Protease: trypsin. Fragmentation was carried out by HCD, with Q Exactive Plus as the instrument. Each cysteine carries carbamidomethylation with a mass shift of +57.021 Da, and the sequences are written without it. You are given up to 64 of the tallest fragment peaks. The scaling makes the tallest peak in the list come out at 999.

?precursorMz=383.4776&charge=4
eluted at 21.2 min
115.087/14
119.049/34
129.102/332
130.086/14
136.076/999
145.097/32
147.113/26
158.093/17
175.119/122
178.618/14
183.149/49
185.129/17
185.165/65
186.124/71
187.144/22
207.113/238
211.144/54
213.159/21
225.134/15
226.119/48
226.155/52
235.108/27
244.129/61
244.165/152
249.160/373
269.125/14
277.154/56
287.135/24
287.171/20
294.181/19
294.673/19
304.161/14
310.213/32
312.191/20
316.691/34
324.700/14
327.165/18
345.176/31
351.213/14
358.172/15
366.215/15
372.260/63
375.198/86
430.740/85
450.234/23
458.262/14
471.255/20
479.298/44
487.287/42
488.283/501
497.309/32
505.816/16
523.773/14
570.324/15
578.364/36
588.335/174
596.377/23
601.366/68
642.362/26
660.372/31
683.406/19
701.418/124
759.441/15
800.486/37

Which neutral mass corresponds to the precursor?
The m/z less the proton mass (1.00728), all multiplied by 4, is 1529.881 Da.

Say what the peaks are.
147.113 = y1; 244.165 = y2; 372.260 = y3; 487.287 = y4; 588.335 = y5; 294.673 = y5²⁺; 701.418 = y6; 351.213 = y6²⁺; 800.486 = y7; 505.816 = y9²⁺; 235.108 = b2; 129.102 = y1-H2O; 130.086 = y1-NH3; 226.155 = y2-H2O; 570.324 = y5-H2O; 683.406 = y6-H2O; 207.113 = a2; 183.149 = int PL-CO; 185.165 = int LV-CO; 186.124 = int GK; 211.144 = int PL; 213.159 = int LV; 244.129 = int DK; 287.171 = int GKT; 294.181 = int TPL-H2O; 310.213 = int PLV; 312.191 = int TPL; 327.165 = int TDK-H2O; 345.176 = int TDK; 450.234 = int YGKT; 458.262 = int LTDK; 136.076 = Y immonium

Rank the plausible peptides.
AYGKTPLVLTDKPK [99%]

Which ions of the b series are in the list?
b2.

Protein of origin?
Parvulin-like PPIase (CCNA_01971, A0A0H3C975), residues 309 to 322.